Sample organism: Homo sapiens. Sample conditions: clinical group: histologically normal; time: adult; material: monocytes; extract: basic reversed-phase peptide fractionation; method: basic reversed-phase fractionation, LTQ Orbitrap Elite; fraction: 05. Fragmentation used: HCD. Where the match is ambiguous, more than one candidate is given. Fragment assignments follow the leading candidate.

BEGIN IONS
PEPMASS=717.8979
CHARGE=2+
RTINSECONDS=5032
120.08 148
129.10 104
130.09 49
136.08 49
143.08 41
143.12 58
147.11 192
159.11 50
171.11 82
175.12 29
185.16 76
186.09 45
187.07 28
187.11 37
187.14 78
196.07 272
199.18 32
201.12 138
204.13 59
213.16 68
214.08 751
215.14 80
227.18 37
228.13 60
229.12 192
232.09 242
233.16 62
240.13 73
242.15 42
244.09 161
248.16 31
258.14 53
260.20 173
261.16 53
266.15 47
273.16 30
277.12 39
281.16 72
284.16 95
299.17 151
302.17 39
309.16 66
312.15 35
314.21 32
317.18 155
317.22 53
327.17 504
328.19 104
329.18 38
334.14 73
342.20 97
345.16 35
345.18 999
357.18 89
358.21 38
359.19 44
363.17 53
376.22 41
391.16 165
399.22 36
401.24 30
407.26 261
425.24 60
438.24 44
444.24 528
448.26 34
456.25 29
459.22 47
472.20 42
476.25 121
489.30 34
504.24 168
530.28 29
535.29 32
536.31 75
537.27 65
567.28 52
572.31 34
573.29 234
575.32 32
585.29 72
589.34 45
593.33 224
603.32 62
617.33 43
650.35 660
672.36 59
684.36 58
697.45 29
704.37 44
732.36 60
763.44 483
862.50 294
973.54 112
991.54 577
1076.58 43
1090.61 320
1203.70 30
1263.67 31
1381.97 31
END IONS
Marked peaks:
m/z 120.08: immonium F
m/z 129.10: y1-H2O
m/z 130.09: y1-NH3
m/z 143.12: internal LG-CO
m/z 147.11: y1
m/z 171.11: internal LG
m/z 185.16: internal LV-CO
m/z 187.07: internal GE
m/z 187.14: internal TL-CO
m/z 201.12: internal VE-CO
m/z 213.16: internal LV
m/z 214.08: b2-H2O
m/z 215.14: internal TL
m/z 228.13: internal LGG
m/z 229.12: internal VE
m/z 232.09: b2
m/z 233.16: internal FL-CO
m/z 244.09: internal GGE
m/z 260.20: y2
m/z 261.16: internal FL
m/z 277.12: internal EF
m/z 314.21: internal TLV
m/z 317.18: a3
m/z 327.17: b3-H2O
m/z 328.19: internal VEV
m/z 334.14: internal GEF
m/z 342.20: internal LVE
m/z 345.18: b3
m/z 357.18: internal LGGE
m/z 391.16: internal GGEF
m/z 399.22: internal EVLG
m/z 407.26: y3
m/z 444.24: b4
m/z 536.31: y4
m/z 573.29: b5
m/z 575.32: y5-H2O
m/z 593.33: y5
m/z 650.35: y6
m/z 672.36: b6
m/z 763.44: y7
m/z 862.50: y8
m/z 973.54: y9-H2O
m/z 991.54: y9
m/z 1090.61: y10
m/z 1203.70: y11
Putative IDs:
1. (+43.01)-STLVEVLGGEFLK, probability 0.99
Elemental formula: C65H107N15O21
Theoretical neutral mass: 1433.7766 Da
Mass error: +3.2 ppm
From protein: Importin subunit beta-1 (KPNB1, Q14974)
Order not shown by the fragments: S1-T2